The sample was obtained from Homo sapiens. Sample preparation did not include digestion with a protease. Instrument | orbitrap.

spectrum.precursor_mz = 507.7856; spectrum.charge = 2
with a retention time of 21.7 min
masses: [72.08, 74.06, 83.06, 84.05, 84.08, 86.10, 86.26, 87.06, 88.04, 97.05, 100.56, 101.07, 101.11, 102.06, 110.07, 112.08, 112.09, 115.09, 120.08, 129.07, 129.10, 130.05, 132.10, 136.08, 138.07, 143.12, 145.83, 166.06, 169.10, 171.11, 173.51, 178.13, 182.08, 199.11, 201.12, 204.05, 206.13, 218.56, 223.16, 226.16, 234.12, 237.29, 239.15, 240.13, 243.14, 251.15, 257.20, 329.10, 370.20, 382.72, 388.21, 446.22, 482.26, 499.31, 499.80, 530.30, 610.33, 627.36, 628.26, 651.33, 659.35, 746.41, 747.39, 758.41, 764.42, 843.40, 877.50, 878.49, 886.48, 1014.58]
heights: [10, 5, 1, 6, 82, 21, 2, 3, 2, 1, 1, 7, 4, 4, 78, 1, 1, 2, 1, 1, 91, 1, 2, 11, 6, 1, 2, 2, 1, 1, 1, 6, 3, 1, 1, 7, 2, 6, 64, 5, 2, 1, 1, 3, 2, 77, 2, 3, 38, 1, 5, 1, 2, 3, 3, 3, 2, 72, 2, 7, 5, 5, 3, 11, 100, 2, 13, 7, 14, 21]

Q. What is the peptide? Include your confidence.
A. HLHPRNQL (confidence 99%)

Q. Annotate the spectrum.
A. 764.42 y6; 110.07 H immonium; 251.15 b2; 627.36 y5; 223.16 a2; 370.20 b3-H2O; 86.10 L/I immonium; 877.50 y7; 101.07 Q immonium; 84.05 Q-NH3 immonium; 388.21 b3; 87.06 N immonium; 530.30 y4; 747.39 y6-NH3; 243.14 b4++; 610.33 y5-NH3; 132.10 y1; 382.72 y6++; 112.09 R-NH3 immonium

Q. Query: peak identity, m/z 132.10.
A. The ion y1 accounts for m/z 132.10: the last residue (L), charge 1+.